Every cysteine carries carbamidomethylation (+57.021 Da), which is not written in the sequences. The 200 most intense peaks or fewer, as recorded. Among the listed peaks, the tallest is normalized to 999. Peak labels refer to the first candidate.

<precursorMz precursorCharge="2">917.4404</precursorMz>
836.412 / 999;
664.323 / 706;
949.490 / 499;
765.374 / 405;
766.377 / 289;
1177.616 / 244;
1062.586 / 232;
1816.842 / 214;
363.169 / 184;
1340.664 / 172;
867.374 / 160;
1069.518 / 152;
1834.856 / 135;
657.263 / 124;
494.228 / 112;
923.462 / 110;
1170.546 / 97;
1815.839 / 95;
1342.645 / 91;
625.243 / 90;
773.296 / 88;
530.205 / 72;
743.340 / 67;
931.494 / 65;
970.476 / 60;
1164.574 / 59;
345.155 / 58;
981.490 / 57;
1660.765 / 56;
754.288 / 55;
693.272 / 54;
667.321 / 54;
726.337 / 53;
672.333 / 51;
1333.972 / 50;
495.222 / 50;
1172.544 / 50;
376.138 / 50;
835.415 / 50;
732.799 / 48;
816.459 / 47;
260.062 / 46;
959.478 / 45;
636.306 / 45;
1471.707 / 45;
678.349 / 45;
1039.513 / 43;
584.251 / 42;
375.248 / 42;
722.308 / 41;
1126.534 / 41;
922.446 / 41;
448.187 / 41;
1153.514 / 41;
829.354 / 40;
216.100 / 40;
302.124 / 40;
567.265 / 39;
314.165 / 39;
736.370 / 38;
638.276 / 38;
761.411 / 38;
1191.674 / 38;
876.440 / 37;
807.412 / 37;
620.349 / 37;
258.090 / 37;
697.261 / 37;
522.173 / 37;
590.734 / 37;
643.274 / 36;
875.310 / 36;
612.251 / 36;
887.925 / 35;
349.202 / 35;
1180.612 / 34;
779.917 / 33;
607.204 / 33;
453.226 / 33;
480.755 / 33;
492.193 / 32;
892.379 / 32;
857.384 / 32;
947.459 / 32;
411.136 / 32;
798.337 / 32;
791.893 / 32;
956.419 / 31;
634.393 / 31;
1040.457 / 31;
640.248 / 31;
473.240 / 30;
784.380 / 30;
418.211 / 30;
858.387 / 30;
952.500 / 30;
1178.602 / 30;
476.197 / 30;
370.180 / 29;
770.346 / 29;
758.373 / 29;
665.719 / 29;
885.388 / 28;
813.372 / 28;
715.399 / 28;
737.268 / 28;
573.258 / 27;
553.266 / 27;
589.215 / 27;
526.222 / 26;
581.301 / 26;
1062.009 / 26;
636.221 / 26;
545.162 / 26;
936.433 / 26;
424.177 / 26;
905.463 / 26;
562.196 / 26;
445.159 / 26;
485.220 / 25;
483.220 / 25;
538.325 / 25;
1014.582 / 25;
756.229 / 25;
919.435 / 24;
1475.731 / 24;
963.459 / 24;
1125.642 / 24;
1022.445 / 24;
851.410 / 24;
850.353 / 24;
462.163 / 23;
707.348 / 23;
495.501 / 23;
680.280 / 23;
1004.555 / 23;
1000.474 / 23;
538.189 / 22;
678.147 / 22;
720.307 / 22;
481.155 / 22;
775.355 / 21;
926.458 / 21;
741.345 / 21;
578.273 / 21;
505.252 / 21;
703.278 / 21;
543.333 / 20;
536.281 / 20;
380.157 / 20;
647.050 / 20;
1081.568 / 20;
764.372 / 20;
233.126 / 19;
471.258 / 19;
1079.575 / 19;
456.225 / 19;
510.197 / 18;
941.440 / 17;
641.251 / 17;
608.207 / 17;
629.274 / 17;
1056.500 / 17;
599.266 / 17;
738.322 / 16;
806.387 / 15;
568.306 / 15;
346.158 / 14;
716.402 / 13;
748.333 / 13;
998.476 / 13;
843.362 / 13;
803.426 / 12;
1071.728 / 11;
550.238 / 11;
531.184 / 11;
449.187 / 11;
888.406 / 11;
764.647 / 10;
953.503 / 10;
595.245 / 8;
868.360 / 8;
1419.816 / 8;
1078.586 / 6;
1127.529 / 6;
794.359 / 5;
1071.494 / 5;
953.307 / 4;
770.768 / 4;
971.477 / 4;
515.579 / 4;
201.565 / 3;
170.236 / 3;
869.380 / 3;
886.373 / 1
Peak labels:
453.23  y3 +MFR
567.27  y4 +N
664.32  y5 +P
765.37  y6 +T
836.41  y7 +A
949.49  y8 +L
1062.59  y9 +L
1177.62  y10 +D
1340.66  y11 +Y
1471.71  y12 +M
736.37  y12++
363.17  b3 +FSQ
657.26  b5 +MY
885.39  b7 +DL
998.48  b8 +L
1069.52  b9 +A
1170.55  b10 +T
550.24  y4-NH3
748.33  y6-NH3
931.49  y8-H2O
345.16  b3-H2O
476.20  b4-H2O
640.25  b5-NH3
754.29  b6-H2O
867.37  b7-H2O
868.36  b7-NH3
1153.51  b10-NH3
629.27  a5
857.38  a7
970.48  a8
216.10  internal SQ
346.16  b3-H2O iso1
641.25  b5-NH3 iso1
766.38  y6 iso1
858.39  a7 iso1
971.48  a8 iso1
Peptide call: FSQMYDLLATPNMFR, 0.99
Molecular formula: C83H124N20O23S2
Monoisotopic mass: 1832.8590 Da
Precursor mass error: +4.0 ppm
Precursor neutral mass: 1832.866 Da
Order taken from the database: F1-Q3, M13-R15

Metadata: The sample was sourced from Flavobacterium johnsoniae. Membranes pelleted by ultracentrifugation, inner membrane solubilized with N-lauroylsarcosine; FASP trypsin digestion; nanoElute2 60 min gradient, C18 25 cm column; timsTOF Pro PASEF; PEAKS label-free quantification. Proteolytic enzyme: trypsin. Instrument: timsTOF Pro.